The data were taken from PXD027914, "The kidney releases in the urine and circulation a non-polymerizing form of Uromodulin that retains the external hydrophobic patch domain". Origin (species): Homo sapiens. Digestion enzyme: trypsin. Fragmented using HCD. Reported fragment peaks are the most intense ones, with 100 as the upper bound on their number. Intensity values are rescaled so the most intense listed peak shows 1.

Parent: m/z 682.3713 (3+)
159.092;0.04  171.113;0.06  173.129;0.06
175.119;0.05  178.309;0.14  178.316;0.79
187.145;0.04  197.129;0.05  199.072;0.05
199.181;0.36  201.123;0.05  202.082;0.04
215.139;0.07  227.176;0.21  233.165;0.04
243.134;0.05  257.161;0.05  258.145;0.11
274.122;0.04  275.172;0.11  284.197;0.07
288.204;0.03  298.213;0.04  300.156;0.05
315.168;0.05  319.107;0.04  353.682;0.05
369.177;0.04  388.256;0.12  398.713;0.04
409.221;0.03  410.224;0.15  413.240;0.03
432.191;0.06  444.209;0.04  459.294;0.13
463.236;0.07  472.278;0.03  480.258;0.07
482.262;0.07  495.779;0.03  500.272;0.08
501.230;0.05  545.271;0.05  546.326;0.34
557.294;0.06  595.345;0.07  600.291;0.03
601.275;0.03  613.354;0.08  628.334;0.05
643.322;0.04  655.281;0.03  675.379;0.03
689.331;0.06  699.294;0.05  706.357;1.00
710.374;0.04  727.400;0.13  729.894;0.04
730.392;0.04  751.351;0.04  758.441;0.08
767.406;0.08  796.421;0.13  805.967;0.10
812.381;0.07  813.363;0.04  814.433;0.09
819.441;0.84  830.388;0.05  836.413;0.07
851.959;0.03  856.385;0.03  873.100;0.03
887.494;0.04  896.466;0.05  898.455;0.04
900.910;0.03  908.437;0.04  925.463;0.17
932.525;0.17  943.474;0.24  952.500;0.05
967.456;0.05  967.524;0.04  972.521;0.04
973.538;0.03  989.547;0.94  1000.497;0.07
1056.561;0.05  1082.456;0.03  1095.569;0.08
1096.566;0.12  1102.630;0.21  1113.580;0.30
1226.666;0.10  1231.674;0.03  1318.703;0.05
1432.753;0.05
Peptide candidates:
  ILADSINSEIGILC[+57.0215]SALQK 99%
PTMs: carbamidomethylation on C14
Explained intensity: 69%
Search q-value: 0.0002
From protein: Phenylalanine-4-hydroxylase (PAH, P00439)
Protein's organism: Homo sapiens
Measured neutral mass: 2044.092 Da
Residues whose order the peaks leave open: Q18-K19
Assigned peaks: y2 +QK = 275.172 | y3 +L = 388.256 | y4 +A = 459.294 | y5 +S = 546.326 | y6 +C[+57.0215] = 706.357 | y6^2 = 353.682 | y7 +L = 819.441 | y7^2 = 410.224 | y8 +I = 932.525 | y9 +G = 989.547 | y10 +I = 1102.630 | y11 +E = 1231.674 | y12 +S = 1318.703 | y13 +N = 1432.753 | b2 +IL = 227.176 | b3 +A = 298.213 | b4 +D = 413.240 | b5 +S = 500.272 | b6 +I = 613.354 | b7 +N = 727.400 | b8 +S = 814.433 | b9 +E = 943.474 | b10 +I = 1056.561 | b11 +G = 1113.580 | b12 +I = 1226.666 | y2-H2O = 257.161 | y2-NH3 = 258.145 | y6-NH3 = 689.331 | y9-NH3 = 972.521 | b5-H2O = 482.262 | b6-H2O = 595.345 | b7-NH3 = 710.374 | b8-H2O = 796.421 | b9-H2O = 925.463 | b11-H2O = 1095.569 | a2 = 199.181 | a5 = 472.278 | internal IG = 171.113 | internal SI-CO = 173.129 | internal SI = 201.123 | internal NS = 202.082 | internal EI-CO = 215.139 | internal EI = 243.134 | internal LC[+57.0215] = 274.122 | internal IGI = 284.197 | internal LAD = 300.156 | internal SIN = 315.168 | internal C[+57.0215]SA = 319.107 | internal LC[+57.0215]SA = 432.191 | internal INSE = 444.209